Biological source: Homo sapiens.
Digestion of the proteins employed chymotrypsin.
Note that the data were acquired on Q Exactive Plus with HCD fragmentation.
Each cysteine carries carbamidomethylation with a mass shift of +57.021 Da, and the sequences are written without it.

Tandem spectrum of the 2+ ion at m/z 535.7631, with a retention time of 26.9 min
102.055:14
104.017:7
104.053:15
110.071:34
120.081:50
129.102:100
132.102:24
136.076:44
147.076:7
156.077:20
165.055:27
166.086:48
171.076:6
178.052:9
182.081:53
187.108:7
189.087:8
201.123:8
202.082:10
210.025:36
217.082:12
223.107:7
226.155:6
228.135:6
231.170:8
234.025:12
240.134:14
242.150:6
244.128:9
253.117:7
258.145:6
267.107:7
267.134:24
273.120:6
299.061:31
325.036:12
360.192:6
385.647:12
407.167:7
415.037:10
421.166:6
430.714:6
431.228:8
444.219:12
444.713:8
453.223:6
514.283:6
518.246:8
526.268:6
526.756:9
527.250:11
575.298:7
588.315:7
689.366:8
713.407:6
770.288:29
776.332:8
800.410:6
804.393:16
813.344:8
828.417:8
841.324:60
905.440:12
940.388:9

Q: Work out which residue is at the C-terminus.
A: F, phenylalanine.

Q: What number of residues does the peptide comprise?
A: Residue count: 9.

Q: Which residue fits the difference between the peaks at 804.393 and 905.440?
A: The spacing of 101.047 matches threonine (T), whose residue mass is 101.048.

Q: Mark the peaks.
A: 102.055 immonium E, 104.053 immonium M, 120.081 immonium F, 166.086 y(1), 240.134 b(2)-H2O, 258.145 b(2), 267.134 y(2), 444.219 b(8)-H2O(2+), 444.713 b(8)-NH3(2+), 453.223 b(8)(2+), 526.756 parent-H2O(2+), 527.250 parent-NH3(2+), 588.315 b(5), 689.366 b(6), 804.393 b(7), 905.440 b(8)

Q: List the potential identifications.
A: KEKAMTDTF
Est. probability: 99%
Lower-ranked matches: none in contention